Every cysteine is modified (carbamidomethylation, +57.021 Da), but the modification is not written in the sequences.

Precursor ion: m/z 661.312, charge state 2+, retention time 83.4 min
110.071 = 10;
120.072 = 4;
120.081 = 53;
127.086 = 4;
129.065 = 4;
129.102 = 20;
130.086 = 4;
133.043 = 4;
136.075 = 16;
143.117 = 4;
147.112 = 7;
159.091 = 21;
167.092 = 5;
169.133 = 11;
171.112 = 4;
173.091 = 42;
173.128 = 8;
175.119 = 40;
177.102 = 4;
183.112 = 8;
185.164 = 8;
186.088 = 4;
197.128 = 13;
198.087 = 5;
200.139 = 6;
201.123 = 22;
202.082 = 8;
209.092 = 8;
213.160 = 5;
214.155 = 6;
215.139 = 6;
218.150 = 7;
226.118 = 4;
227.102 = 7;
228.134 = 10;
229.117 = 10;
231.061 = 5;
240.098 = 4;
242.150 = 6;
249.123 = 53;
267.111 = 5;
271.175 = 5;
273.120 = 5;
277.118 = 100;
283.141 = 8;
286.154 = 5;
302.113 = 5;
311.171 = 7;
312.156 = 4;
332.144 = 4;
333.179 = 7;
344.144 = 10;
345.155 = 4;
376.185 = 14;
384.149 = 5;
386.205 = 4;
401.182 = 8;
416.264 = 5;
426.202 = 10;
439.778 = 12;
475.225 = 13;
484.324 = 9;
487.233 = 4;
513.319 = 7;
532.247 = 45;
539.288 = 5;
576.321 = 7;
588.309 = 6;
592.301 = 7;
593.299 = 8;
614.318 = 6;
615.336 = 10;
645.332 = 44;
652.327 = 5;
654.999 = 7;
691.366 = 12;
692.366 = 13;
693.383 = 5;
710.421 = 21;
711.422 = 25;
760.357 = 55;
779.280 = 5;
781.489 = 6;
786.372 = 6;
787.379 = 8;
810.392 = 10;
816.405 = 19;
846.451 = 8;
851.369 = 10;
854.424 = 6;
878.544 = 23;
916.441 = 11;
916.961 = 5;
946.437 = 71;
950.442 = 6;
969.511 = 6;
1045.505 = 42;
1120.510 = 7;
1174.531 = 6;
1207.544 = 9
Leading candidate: FEVWDLGGQDR
Estimated confidence: 99%
Mods: none
Calculated monoisotopic mass: 1320.6099 Da
Bonds covered: 7 of 10
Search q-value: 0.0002
Residues whose order the peaks leave open: F1-E2, G8-D10
Peak labels: {"immonium F": 120.081, "internal-LG-CO": 143.117, "immonium W": 159.091, "internal-LG": 171.112, "y1": 175.119, "internal-GQ": 186.088, "internal-EV-CO": 201.123, "internal-LGG": 228.134, "internal-EV": 229.117, "a2": 249.123, "y2-NH3": 273.120, "b2": 277.118, "internal-VW": 286.154, "internal-WD": 302.113, "b3": 376.185, "y3-NH3": 401.182, "y4": 475.225, "y5": 532.247, "y6": 645.332, "y7": 760.357, "y8": 946.437, "y9": 1045.505}

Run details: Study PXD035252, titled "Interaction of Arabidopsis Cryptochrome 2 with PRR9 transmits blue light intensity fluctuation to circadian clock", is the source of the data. Origin (species): Arabidopsis thaliana. Protease for the digest: trypsin. Fragmentation was carried out by HCD, with Orbitrap Fusion Lumos as the instrument.